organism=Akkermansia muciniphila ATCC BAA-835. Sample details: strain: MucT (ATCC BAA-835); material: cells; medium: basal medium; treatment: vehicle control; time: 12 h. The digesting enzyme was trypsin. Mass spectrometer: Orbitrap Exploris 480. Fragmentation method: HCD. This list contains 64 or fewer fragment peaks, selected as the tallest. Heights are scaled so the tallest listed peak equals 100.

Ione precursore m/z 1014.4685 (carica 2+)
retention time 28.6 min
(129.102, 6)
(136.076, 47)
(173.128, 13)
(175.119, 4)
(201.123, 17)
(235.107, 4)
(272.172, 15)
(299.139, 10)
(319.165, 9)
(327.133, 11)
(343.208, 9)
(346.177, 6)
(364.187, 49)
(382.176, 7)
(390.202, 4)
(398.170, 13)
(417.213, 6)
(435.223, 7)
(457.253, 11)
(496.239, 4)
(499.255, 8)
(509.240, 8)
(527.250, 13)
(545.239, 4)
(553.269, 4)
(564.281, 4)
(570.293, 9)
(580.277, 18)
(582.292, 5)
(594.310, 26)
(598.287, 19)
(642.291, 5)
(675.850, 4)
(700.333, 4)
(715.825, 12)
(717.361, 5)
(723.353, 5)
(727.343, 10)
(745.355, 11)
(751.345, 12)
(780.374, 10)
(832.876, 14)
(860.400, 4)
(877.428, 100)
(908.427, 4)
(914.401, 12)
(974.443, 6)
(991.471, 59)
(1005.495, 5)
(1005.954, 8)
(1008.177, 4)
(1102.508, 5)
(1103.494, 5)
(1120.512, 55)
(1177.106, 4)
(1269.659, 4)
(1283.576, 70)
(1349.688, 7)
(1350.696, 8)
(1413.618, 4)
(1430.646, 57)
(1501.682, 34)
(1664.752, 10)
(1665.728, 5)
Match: SLYYAFYENPGEHNAPR
Conf.: high
Chemical formula: C93H126N24O28
Monoisotopic mass: 2026.9173 Da
Precursor mass error: +2.5 ppm
Intensity explained: 90%
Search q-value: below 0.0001
Protein match: Sulfatase (Amuc_1033, B2UQX4)
Residues: 480-496
Taxon: Akkermansia muciniphila
Assignments: y(8) at 877.43, y(11) at 1283.58, y(9) at 991.47, y(12) at 1430.65, y(10) at 1120.51, b(3) at 364.19, Y immonium at 136.08, y(13) at 1501.68, y(5) at 594.31, b(5) at 598.29, b(5)-H2O at 580.28, b(2) at 201.12, y(2) at 272.17, y(14) 2+ at 832.88, YYA internal at 398.17, b(4) at 527.25, a(2) at 173.13, y(12) 2+ at 715.83, y(13) 2+ at 751.35, y(15) 2+ at 914.40, y(4) at 457.25, b(6) at 745.36, YY internal at 327.13, b(6)-H2O at 727.34, y(14) at 1664.75, YY-CO internal at 299.14, y(7) at 780.37, a(5) at 570.29, y(3) at 343.21, b(4)-H2O at 509.24, prec-NH3 2+ at 1005.95, a(4) at 499.26, YAF internal at 382.18, y(9)-NH3 at 974.44, b(3)-H2O at 346.18, y(11) 2+ at 642.29, a(6) at 717.36, y(10)-H2O at 1102.51, y(6) at 723.35, y(10)-NH3 at 1103.49, b(7) at 908.43, y(8)-NH3 at 860.40, y(1) at 175.12, YA internal at 235.11, y(12)-NH3 at 1413.62, YYAF internal at 545.24, y(9) 2+ at 496.24